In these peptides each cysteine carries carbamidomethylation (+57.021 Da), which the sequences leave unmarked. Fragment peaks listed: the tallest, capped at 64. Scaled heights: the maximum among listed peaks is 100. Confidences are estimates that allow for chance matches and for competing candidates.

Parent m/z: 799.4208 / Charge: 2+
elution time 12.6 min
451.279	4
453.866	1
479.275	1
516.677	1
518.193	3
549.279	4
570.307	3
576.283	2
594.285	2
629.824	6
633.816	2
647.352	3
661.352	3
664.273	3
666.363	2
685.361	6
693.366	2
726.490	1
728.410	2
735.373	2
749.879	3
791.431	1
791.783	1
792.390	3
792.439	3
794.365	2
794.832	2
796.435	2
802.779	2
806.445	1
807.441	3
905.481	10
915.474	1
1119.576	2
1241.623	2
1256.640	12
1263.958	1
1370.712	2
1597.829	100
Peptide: VELHDVIKDGDVMK
Certainty: 0.99
Next best: none close
Monoisotopic mass: 1596.8181 Da
Matched intensity: 70%
Neutral mass: 1596.827 Da
Annotated peaks: p at 1597.829 | y_11 at 1256.640 | y_8 at 905.481 | y_12 2+ at 685.361 | y_5 at 549.279 | y_13 2+ at 749.879 | y_7 at 792.390 | y_10 at 1119.576 | b_5-H2O at 576.283 | b_6 at 693.366 | b_5 at 594.285 | b_7 at 806.445

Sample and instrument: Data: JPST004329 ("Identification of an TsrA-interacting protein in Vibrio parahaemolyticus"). The study asks how the small protein TsrA represses the type III secretion system 2 regulator VtrB in Vibrio parahaemolyticus. His-tagged TsrA on Ni-NTA beads was incubated with bacterial lysate, and a co-purifying band of about 17 kDa was cut from an SDS-PAGE gel and identified by LC-MS/MS. Recorded for this sample: organism: Vibrio parahaemolyticus; strain: RIMD2210633. enzyme=trypsin.